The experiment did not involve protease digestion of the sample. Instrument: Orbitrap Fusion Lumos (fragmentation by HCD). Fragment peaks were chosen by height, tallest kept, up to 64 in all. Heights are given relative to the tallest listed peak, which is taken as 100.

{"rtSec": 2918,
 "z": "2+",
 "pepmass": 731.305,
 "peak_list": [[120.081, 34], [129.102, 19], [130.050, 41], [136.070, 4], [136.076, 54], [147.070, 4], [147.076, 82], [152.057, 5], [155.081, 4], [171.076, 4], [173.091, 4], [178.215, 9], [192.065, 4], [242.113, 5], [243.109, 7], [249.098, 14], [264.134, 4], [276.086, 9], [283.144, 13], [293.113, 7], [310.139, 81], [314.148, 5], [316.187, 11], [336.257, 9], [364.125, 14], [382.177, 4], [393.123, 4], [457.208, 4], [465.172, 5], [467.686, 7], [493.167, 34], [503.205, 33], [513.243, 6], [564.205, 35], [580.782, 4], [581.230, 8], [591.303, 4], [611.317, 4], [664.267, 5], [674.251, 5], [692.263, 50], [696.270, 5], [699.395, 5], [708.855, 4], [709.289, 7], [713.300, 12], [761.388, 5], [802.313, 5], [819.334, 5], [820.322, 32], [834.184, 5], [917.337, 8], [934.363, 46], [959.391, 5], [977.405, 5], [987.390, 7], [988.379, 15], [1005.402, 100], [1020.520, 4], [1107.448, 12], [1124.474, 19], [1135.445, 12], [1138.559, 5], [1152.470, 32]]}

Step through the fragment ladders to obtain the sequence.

Neutral mass 1460.595 Da (precursor m/z 731.305, 2+).

y ladder, read from the C-terminal end, beginning with water plus a proton (19.018):
y1 147.076: +128.058 = Q
y2 310.139: +163.063 = Y
y3 457.208: +147.069 = F
From the last y ion up to MH+: 1004.39 = residues not identified by this step

b ions in order from the N-terminus, measured from a proton (1.007):
b2 249.098: +248.091 = maybe M(+15.99) + T; order not shown
b3 364.125: +115.027 = D
b4 493.167: +129.042 = E
b5 564.205: +71.038 = A
b6 692.263: +128.058 = Q
b7 820.322: +128.059 = Q
b8 934.363: +114.041 = N
b9 1005.402: +71.039 = A
b10 1152.470: +147.068 = F
Last b ion to whole peptide (MH+, less water): 291.12 = maybe Q + Y; order not shown

These steps get as far as (248.091 Da)DEAQQNAFYQ, leaving the gaps open.

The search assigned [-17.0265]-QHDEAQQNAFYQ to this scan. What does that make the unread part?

248.091 Da is [-17.0265]-QH, whose residues add up to 248.091.
Calculated mass 1460.596 Da; observed 1460.595 Da.

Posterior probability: 99%
Peak identities: 120.081 imm(F); 130.050 y(1)-NH3; 136.076 imm(Y); 147.076 y(1); 243.109 int. QN; 249.098 b(2); 293.113 y(2)-NH3; 310.139 y(2); 314.148 int. QNA; 364.125 b(3); 382.177 int. AFY; 457.208 y(3); 465.172 a(4); 467.686 b(8)++; 493.167 b(4); 503.205 b(9)++; 564.205 b(5); 664.267 a(6); 674.251 b(6)-H2O; 692.263 b(6); 802.313 b(7)-H2O; 820.322 b(7); 917.337 b(8)-NH3; 934.363 b(8); 977.405 a(9); 987.390 b(9)-H2O; 988.379 b(9)-NH3; 1005.402 b(9); 1124.474 a(10); 1135.445 b(10)-NH3; 1152.470 b(10)